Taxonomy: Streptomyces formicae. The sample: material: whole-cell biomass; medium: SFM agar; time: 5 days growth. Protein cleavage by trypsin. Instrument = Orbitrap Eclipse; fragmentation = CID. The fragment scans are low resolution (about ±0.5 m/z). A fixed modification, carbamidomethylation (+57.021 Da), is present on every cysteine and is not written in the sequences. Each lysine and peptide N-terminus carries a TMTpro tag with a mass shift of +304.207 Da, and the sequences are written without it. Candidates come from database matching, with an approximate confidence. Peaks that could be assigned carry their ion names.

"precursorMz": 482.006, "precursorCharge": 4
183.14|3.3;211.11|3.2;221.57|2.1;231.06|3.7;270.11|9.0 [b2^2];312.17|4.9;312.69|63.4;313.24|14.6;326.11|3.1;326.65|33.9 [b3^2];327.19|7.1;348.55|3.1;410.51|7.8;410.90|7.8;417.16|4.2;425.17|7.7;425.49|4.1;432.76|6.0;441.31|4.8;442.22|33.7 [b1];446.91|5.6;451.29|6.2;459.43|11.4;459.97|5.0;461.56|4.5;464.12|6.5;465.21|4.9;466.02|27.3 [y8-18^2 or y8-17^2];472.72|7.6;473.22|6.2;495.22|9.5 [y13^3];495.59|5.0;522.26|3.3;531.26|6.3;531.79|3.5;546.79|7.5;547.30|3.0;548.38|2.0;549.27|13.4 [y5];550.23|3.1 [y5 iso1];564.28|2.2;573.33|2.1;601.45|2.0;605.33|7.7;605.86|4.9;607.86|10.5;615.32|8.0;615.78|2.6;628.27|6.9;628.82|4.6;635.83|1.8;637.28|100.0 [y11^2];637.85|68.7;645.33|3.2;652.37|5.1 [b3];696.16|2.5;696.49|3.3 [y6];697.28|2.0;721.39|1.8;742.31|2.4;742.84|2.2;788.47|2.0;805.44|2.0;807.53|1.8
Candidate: HPLPDLDHFGAVM[+15.9949]R [99%]
Mods: oxidation on M13 | Monoisotopic mass: 1923.9950 Da | Explained intensity: 38% | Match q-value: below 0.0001 | From protein: Thiosulfate sulfurtransferase, rhodanese (KY5_5983, A0A291QH16) | Position in protein: 64-77 | Measured neutral mass: 1923.995 Da